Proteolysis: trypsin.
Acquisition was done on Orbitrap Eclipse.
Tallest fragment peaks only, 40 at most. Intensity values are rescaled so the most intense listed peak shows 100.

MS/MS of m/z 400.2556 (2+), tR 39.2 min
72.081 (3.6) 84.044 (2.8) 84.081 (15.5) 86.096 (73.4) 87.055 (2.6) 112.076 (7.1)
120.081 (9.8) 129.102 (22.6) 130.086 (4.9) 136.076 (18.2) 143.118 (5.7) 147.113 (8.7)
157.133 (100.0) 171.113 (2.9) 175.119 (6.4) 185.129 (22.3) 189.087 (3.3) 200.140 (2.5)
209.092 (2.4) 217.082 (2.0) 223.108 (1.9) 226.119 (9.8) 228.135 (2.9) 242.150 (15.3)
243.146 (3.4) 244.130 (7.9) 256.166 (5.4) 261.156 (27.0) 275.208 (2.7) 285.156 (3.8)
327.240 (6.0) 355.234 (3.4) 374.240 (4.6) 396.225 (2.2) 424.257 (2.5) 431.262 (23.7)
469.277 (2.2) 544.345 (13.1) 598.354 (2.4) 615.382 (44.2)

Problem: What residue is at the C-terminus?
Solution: K = lysine.

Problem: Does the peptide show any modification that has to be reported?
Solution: No modification to report.

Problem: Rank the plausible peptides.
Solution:
1. AIALGLNK, firm, 99%

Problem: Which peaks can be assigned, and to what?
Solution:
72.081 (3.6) [?] 84.044 (2.8) [?] 84.081 (15.5) [Imm-K-NH3] 86.096 (73.4) [Imm-L/I] 87.055 (2.6) [Imm-N] 112.076 (7.1) [?]
120.081 (9.8) [?] 129.102 (22.6) [y1-H2O] 130.086 (4.9) [y1-NH3] 136.076 (18.2) [?] 143.118 (5.7) [LG-CO internal] 147.113 (8.7) [y1]
157.133 (100.0) [a2] 171.113 (2.9) [LG internal] 175.119 (6.4) [?] 185.129 (22.3) [b2] 189.087 (3.3) [?] 200.140 (2.5) [LN-CO internal]
209.092 (2.4) [?] 217.082 (2.0) [?] 223.108 (1.9) [?] 226.119 (9.8) [?] 228.135 (2.9) [LN internal] 242.150 (15.3) [ALG internal]
243.146 (3.4) [y2-H2O] 244.130 (7.9) [y2-NH3] 256.166 (5.4) [b3] 261.156 (27.0) [y2] 275.208 (2.7) [?] 285.156 (3.8) [GLN internal]
327.240 (6.0) [?] 355.234 (3.4) [IALG internal] 374.240 (4.6) [y3] 396.225 (2.2) [?] 424.257 (2.5) [?] 431.262 (23.7) [y4]
469.277 (2.2) [?] 544.345 (13.1) [y5] 598.354 (2.4) [y6-NH3] 615.382 (44.2) [y6]

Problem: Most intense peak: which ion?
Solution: For m/z 157.133, the assignment is a2: the first 2 residues (AI), charge 1+, minus CO.

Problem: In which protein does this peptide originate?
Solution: DNA-binding protein SMUBP-2 (KIW84_063217, A0A9D4WAK4, Pisum sativum), residues 496 to 503.

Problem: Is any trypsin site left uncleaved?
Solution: None were missed.